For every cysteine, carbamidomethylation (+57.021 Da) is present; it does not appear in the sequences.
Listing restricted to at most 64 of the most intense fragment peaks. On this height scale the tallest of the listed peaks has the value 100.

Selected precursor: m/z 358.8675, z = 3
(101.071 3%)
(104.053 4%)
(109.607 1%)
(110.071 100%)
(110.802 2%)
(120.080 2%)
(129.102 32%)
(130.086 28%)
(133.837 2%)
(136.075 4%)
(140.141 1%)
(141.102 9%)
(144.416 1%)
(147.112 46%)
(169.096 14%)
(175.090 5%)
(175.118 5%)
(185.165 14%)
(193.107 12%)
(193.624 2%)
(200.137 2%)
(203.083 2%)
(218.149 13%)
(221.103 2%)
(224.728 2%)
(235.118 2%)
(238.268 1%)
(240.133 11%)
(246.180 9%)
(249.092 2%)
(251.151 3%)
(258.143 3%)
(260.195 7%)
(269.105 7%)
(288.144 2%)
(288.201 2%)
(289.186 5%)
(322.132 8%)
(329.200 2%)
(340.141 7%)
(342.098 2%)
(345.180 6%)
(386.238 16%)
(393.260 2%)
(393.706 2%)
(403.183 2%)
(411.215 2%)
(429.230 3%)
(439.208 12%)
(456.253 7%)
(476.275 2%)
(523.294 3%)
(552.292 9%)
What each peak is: 147.112 = y1; 218.149 = y2; 289.186 = y3; 386.238 = y4; 193.624 = y4++; 523.294 = y5; 269.105 = b2; 340.141 = b3; 439.208 = b4; 552.292 = b5; 345.180 = b6++; 393.706 = b7++; 129.102 = y1-H2O; 130.086 = y1-NH3; 200.137 = y2-H2O; 322.132 = b3-H2O; 411.215 = a4; 141.102 = PA-CO internal; 169.096 = PA internal; 175.090 = MA-CO internal; 203.083 = MA internal; 235.118 = HP internal; 240.133 = PAA internal; 251.151 = LH internal; 104.053 = M immonium; 110.071 = H immonium
Sequence: HMAVLHPAAK
How sure: 99%
Close rivals: -
Molecular formula: C48H79N15O11S; Mass error: +0.2 ppm; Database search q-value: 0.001; Source protein: T-complex protein 1 subunit delta (DASC09_012760, A0AAV5QGW1); Location: 73-82

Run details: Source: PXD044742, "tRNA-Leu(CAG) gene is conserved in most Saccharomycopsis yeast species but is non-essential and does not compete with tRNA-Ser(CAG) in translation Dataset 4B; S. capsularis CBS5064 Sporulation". Organism(s): Saccharomycopsis capsularis. Experimental condition: strain: CBS 5064; material: cells; treatment: sporulation conditions; medium: YM agar; time: 24 days at 25 °C. Proteins were subjected to digestion with trypsin. MS/MS acquired on Q Exactive. Fragments with a clear isotope pattern were recalculated as singly charged ions.